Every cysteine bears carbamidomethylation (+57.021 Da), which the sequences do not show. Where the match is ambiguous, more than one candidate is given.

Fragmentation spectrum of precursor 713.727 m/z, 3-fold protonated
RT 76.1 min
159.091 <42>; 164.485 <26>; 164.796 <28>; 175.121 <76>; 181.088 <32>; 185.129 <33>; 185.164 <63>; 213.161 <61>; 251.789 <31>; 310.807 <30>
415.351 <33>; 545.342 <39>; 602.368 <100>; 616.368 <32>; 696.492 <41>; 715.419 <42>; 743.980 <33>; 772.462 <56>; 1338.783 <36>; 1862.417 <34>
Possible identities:
  VLLVWDAPNLDMGLGSILGR 90%
Modified residues: none
Chemical formula: C97H159N25O27S
Calculated monoisotopic mass: 2138.1558 Da
Explained intensity: 50%
Backbone bonds with an ion: 5 of 19
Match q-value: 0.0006
Precursor neutral mass: 2138.159 Da
Fragment assignments: imm(W) at 159.09, y1 at 175.12, a2 at 185.16, b2 at 213.16, y5 at 545.34, y6 at 602.37, y8 at 772.46

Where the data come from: Derived from Mycobacterium tuberculosis. Proteins were proteolysed with trypsin. Which instrument? Q Exactive.